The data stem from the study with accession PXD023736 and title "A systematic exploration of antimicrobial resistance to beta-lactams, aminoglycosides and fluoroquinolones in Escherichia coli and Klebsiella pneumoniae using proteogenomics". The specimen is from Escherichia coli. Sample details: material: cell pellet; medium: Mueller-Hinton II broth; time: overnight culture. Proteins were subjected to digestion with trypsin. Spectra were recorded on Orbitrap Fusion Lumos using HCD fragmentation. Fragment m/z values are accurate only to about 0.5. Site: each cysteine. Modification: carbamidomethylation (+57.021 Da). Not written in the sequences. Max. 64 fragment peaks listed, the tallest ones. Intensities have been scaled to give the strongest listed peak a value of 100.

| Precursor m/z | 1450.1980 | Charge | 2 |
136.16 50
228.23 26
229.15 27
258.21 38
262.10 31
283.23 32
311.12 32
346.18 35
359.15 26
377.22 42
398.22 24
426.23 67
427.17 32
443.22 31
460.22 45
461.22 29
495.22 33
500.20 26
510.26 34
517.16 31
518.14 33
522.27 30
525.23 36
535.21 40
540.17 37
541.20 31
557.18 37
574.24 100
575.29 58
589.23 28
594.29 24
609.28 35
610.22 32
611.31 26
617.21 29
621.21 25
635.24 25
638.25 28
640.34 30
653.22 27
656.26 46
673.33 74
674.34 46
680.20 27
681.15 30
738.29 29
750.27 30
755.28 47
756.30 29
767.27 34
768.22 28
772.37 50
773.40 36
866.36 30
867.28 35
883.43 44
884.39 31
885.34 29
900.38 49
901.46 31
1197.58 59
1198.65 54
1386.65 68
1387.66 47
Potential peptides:
  SADNM[+15.9949]YSYLALVQDDPTVQVVNNAQK | 0.90
Monoisotopic mass: 2898.3706 Da
Error: +3.8 ppm
Intensity explained: 31%
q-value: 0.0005
From protein: 2',3'-cyclic-nucleotide 2'-phosphodiesterase/3'-nucleotidase (cpdB, P08331)
Residues: 359-384
Protein's organism: Escherichia coli
Order not shown by the fragments: S1-M5, Y6-D15, P16-V18, A24-K26
Annotated peaks: 136.16 is imm(Y); 346.18 is y3; 460.22 is y4; 517.16 is b5-H2O; 518.14 is b5-NH3; 535.21 is b5; 574.24 is y5; 673.33 is y6; 680.20 is b6-H2O; 681.15 is b6-NH3; 767.27 is b7-H2O; 772.37 is y7; 900.38 is y8; 901.46 is y8 isotope; 1197.58 is y11; 1198.65 is y11 isotope